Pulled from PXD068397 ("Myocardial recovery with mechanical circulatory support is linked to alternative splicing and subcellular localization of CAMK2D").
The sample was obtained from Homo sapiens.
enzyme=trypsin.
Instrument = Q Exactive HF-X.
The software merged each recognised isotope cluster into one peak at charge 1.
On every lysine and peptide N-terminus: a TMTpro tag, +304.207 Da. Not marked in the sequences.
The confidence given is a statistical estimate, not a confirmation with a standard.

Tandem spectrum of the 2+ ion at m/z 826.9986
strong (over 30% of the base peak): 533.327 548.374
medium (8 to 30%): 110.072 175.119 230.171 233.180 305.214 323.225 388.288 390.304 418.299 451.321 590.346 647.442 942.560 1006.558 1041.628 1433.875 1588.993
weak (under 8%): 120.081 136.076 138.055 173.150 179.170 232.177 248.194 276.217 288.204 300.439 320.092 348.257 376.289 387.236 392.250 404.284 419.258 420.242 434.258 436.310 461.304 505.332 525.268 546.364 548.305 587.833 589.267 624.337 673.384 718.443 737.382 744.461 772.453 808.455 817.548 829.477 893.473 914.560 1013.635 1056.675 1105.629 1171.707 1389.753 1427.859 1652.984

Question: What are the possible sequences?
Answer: {"IN[Deamidated]GM[Oxidation]VGLVPK": "high, 99%"}

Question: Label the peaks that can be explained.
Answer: 305.21 (tag ion), 320.09 (int(N[Deamidated]GM[Oxidation])), 390.30 (a1), 418.30 (b1), 451.32 (y1), 505.33 (a2), 533.33 (b2), 548.37 (y2), 590.35 (b3), 647.44 (y3), 673.38 (b4-CH4SO), 737.38 (b4), 772.45 (b5-CH4SO), 817.55 (y5), 829.48 (b6-CH4SO), 893.47 (b6), 942.56 (b7-CH4SO), 1006.56 (b7), 1041.63 (b8-CH4SO), 1056.68 (y8-CH4SO), 1105.63 (b8), 1171.71 (y9-CH4SO), 1652.98 (prec)

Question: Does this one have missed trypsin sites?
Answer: There are none.

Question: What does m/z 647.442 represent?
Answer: It is y3 at m/z 647.442: the last 3 residues (VPK), charge 1+.

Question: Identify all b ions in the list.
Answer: b1, b2, b3, b4, b6, b7 and b8.

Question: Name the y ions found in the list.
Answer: y1, y2, y3 and y5.